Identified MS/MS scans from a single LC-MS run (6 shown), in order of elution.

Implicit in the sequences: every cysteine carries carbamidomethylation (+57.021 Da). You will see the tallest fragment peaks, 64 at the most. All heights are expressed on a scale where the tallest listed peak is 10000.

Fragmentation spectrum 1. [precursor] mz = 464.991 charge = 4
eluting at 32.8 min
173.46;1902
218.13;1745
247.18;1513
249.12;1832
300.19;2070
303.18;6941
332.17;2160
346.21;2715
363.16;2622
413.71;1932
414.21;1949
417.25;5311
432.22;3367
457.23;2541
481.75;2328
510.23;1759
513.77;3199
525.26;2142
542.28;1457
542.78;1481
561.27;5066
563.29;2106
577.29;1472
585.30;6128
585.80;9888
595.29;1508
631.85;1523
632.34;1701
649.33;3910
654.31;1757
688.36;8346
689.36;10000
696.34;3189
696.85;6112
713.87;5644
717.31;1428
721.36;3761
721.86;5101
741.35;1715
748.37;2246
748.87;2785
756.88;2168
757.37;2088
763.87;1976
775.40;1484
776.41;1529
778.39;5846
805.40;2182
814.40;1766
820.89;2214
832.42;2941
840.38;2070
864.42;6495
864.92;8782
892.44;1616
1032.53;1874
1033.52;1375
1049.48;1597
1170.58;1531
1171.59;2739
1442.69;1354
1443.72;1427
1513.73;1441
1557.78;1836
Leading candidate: QVTASPSSGLSHKEEATK (confident)
Modified residues: none
Molecular formula: C77H129N23O30
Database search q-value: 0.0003
Source protein: Tyrosine-protein kinase ABL1 (Abl1, P00520)
Residues the ladder does not order: Q1-T3, S5-S7, K13-E14, A16-K18
Assigned peaks:
m/z 303.18: z3+
m/z 432.22: z4+
m/z 689.36: z6+
m/z 413.71: z7++
m/z 457.23: z8++
m/z 513.77: z9++
m/z 542.28: z10++
m/z 1170.58: z11+
m/z 585.80: z11++
m/z 721.36: z14++
m/z 756.88: z15++
m/z 346.21: c3+
m/z 417.25: c4+
m/z 688.36: c7+
m/z 775.40: c8+
m/z 832.42: c9+
m/z 1032.53: c11+
m/z 585.30: c12++
m/z 713.87: c14++
m/z 778.39: c15++
m/z 1171.59: z11+H+
m/z 414.21: z7++ isotope
m/z 542.78: z10++ isotope
m/z 721.86: z14++ isotope

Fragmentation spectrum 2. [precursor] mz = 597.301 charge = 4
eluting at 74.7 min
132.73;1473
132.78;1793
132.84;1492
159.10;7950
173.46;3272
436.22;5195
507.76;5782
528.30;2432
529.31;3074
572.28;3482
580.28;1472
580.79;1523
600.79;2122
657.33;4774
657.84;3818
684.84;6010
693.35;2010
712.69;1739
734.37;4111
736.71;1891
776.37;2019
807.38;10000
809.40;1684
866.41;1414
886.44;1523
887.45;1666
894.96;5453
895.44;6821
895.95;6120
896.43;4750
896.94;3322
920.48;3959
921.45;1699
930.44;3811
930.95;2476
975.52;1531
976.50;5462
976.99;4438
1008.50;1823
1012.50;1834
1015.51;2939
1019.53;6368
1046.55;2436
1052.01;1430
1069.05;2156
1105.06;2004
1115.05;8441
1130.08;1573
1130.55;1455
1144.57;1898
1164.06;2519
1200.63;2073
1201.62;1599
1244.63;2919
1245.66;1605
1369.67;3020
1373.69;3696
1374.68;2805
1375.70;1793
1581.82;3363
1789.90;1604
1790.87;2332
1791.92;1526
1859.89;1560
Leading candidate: YSPAYAHLVAPGEEGATGAGPSKR (fairly confident)
Modified residues: none
Molecular formula: C105H160N30O34
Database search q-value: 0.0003
Source protein: Peroxisomal targeting signal 1 receptor (Pex5, O09012)
Residues the ladder does not order: Y1-A4, A6-H7, A10-P11, E14-T17, G18-A19, G20-K23
Assigned peaks:
m/z 159.10: z1+
m/z 528.30: z5+
m/z 507.76: z11++
m/z 572.28: z12++
m/z 600.79: z13++
m/z 684.84: z15++
m/z 734.37: z16++
m/z 894.96: z19++
m/z 976.50: z20++
m/z 436.22: c4+
m/z 807.38: c7+
m/z 1019.53: c9+
m/z 1244.63: c12+
m/z 1373.69: c13+
m/z 866.41: c17++
m/z 1859.89: c19+
m/z 1115.05: c23++
m/z 529.31: z5+H+
m/z 1144.57: z12+H+
m/z 1369.67: z15+H+
m/z 1581.82: z17+H+

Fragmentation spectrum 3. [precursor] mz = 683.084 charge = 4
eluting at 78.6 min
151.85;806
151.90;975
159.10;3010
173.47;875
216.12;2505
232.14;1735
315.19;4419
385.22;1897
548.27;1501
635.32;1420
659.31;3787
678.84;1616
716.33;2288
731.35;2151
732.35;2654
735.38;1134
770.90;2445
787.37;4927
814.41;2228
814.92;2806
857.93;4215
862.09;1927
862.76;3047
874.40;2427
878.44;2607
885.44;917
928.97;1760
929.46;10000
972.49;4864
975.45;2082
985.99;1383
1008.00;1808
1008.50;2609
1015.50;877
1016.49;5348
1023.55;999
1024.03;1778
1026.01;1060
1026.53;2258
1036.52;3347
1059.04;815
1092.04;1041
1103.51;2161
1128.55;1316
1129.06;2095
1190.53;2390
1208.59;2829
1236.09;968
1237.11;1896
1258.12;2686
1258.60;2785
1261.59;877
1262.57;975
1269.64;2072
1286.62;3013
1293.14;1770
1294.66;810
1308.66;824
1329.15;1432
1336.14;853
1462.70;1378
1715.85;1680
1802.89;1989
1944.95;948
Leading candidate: ETVSNMIHSRPSLASQTSAGSPCVGR (confident)
Modified residues: only the fixed ones
Molecular formula: C110H185N37O40S2
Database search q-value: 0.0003
Source protein: Ubiquitin carboxyl-terminal hydrolase 54 (Usp54, Q8BL06)
Residues the ladder does not order: T2-N5, I7-H8, R10-P11, S21-P22
Assigned peaks:
m/z 232.14: y2+
m/z 732.35: y7+
m/z 159.10: z1+
m/z 216.12: z2+
m/z 315.19: z3+
m/z 659.31: z6+
m/z 716.33: z7+
m/z 787.37: z8+
m/z 874.40: z9+
m/z 975.45: z10+
m/z 1103.51: z11+
m/z 1190.53: z12+
m/z 1261.59: z13+
m/z 731.35: z15++
m/z 857.93: z17++
m/z 1026.53: z20++
m/z 1092.04: z21++
m/z 862.09: z25+++
m/z 548.27: c5+
m/z 929.46: c8+
m/z 1016.49: c9+
m/z 1269.64: c11+
m/z 635.32: c11++
m/z 678.84: c12++
m/z 735.38: c13++
m/z 770.90: c14++
m/z 814.41: c15++
m/z 878.44: c16++
m/z 928.97: c17++
m/z 972.49: c18++
m/z 1008.00: c19++
m/z 1036.52: c20++
m/z 1128.55: c22++
m/z 1208.59: c23++
m/z 1258.12: c24++
m/z 1286.62: c25++
m/z 1462.70: z15+H+
m/z 1715.85: z17+H+
m/z 1802.89: z18+H+
m/z 814.92: c15++ isotope
m/z 1008.50: c19++ isotope
m/z 1129.06: c22++ isotope

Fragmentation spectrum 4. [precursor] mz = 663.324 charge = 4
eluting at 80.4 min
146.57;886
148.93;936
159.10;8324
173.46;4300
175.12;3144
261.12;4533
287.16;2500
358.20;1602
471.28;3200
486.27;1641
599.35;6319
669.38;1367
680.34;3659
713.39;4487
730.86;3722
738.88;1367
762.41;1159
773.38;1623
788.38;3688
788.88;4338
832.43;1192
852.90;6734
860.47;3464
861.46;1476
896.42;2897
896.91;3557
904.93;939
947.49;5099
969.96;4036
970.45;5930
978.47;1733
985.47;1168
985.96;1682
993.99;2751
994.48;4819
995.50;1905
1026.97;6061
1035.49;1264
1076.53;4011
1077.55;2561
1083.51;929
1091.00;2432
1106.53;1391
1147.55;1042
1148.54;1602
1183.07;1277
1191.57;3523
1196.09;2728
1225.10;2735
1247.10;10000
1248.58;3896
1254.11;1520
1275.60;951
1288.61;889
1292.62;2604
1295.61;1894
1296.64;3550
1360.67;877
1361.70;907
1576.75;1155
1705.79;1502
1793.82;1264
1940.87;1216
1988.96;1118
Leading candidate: QDKPINFSEDTRPSPCYQLAQR (confident)
Modified residues: only the fixed ones
Molecular formula: C113H176N34O38S
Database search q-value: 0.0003
Source protein: Large ribosomal subunit protein mL38 (Mrpl38, Q8K2M0)
Residues the ladder does not order: Q1-D2, K3-P4, R12-P13, S14-C16
Assigned peaks:
m/z 175.12: y1+
m/z 159.10: z1+
m/z 287.16: z2+
m/z 358.20: z3+
m/z 471.28: z4+
m/z 762.41: z6+
m/z 1106.53: z9+
m/z 680.34: z11++
m/z 730.86: z12++
m/z 788.38: z13++
m/z 852.90: z14++
m/z 896.42: z15++
m/z 969.96: z16++
m/z 1083.51: z18++
m/z 1196.09: z20++
m/z 261.12: c2+
m/z 486.27: c4+
m/z 599.35: c5+
m/z 713.39: c6+
m/z 860.47: c7+
m/z 947.49: c8+
m/z 1076.53: c9+
m/z 1191.57: c10+
m/z 1292.62: c11+
m/z 773.38: c13++
m/z 1026.97: c17++
m/z 1091.00: c18++
m/z 1147.55: c19++
m/z 1183.07: c20++
m/z 1247.10: c21++
m/z 788.88: z13++ isotope
m/z 896.91: z15++ isotope

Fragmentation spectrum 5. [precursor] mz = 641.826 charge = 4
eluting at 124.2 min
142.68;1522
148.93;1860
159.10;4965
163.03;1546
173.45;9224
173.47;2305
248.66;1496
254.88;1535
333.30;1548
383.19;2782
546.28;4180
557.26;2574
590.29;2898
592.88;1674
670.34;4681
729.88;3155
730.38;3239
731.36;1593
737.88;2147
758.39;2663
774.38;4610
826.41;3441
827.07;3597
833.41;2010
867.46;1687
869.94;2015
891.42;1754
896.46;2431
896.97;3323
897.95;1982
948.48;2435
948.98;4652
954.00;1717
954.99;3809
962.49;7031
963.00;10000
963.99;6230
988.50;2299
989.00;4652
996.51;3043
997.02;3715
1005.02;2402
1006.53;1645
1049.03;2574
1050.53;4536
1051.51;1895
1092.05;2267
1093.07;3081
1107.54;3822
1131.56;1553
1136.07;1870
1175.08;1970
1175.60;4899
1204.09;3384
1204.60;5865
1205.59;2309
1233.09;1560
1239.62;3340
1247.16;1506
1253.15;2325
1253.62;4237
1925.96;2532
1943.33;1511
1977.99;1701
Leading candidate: AESERSPLYGQLVDLGYLSSSHR (fairly confident)
Modified residues: none
Molecular formula: C111H174N32O38
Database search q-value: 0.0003
Source protein: Dual serine/threonine and tyrosine protein kinase (Dstyk, Q6XUX1)
Residues the ladder does not order: E2-R5, S6-P7, L8-Y9, Q11-G16, S21-H22
Assigned peaks:
m/z 159.10: z1+
m/z 383.19: z3+
m/z 557.26: z5+
m/z 670.34: z6+
m/z 833.41: z7+
m/z 729.88: z13++
m/z 758.39: z14++
m/z 896.46: z16++
m/z 988.50: z18++
m/z 826.41: z22+++
m/z 590.29: c5+
m/z 774.38: c7+
m/z 1050.53: c9+
m/z 1107.54: c10+
m/z 948.48: c17++
m/z 1005.02: c18++
m/z 1092.05: c20++
m/z 1204.09: c22++
m/z 730.38: z13++ isotope
m/z 948.98: c17++ isotope
m/z 989.00: z18++ isotope
m/z 1204.60: c22++ isotope

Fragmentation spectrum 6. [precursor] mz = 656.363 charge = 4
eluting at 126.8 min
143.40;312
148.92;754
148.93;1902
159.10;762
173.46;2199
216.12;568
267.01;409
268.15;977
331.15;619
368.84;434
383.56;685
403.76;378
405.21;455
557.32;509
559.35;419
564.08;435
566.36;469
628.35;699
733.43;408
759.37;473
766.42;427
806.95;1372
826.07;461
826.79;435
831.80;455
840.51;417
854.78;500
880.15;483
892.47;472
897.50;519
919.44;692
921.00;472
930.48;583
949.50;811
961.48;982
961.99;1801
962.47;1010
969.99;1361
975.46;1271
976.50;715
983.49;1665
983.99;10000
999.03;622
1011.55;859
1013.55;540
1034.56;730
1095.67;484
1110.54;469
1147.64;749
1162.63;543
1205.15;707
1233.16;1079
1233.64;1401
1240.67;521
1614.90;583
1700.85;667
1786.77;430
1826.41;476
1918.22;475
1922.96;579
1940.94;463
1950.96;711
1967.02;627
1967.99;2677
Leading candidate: (ac)-SGVRPPIMNGPMHPRPLVALLDGR (fairly confident)
Modified residues: acetylation on the N-terminus
Molecular formula: C115H192N36O30S2
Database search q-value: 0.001
Source protein: C-terminal-binding protein 1 (Ctbp1, A0A0J9YU62)
Residues the ladder does not order: S1-P5, P6-M8, G10-P16, L17-V18
Assigned peaks:
m/z 159.10: z1+
m/z 216.12: z2+
m/z 331.15: z3+
m/z 557.32: z5+
m/z 628.35: z6+
m/z 840.51: z8+
m/z 806.95: z15++
m/z 1034.56: z19++
m/z 897.50: c8+
m/z 1011.55: c9+
m/z 892.47: c16++
m/z 1233.16: c23++

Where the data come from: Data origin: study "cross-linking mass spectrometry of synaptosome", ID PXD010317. This sample is of Mus musculus origin. Cross-linking mass spectrometry with the MS-cleavable cross-linker DSSO was used to map protein-protein interactions and complex architecture in synaptosome and microsome fractions from mouse hippocampus and cerebellum. Each preparation was fractionated by strong cation exchange and the later, higher-charged fractions were analysed by LC-MS. Sample conditions: run type: fraction series; strain: C57BL/6; material: cerebellum; extract: synaptosome fraction; treatment: DSSO cross-linking; fraction: SCX fraction 18. Peptides were produced with trypsin as the protease. The instrument in this experiment was LTQ Orbitrap Elite; ions were fragmented by ETD.